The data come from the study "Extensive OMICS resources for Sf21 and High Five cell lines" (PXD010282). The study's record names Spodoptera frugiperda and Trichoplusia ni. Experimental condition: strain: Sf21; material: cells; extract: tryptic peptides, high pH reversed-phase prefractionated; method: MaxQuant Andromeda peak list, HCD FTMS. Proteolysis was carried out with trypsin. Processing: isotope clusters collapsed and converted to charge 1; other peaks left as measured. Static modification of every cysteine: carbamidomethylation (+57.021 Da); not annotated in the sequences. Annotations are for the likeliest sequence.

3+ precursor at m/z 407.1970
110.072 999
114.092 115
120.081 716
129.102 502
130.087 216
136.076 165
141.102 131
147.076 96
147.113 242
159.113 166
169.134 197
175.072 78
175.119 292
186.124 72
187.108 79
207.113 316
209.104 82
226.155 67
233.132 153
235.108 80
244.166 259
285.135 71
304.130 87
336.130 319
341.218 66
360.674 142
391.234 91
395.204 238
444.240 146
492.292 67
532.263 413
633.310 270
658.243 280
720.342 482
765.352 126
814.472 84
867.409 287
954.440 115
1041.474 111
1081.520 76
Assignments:
| m/z | ion |
|---|---|
| 147.113 | y1 |
| 244.166 | y2 |
| 391.234 | y3 |
| 129.102 | y1-H2O |
| 130.087 | y1-NH3 |
| 226.155 | y2-H2O |
| 765.352 | b7-CH4SO |
| 233.132 | a2 |
| 110.072 | immonium H |
| 120.081 | immonium F |
Leading candidate: M(ox)IETSNHFPK
Posterior probability: 90%
Competing matches: n/a
Molecular formula: C53H82N14O17S | Monoisotopic mass: 1218.5703 Da | From protein: RNA helicase (LOC118271966, A0A9R0DND3) | Protein's organism: Spodoptera frugiperda | Neutral mass: 1218.569 Da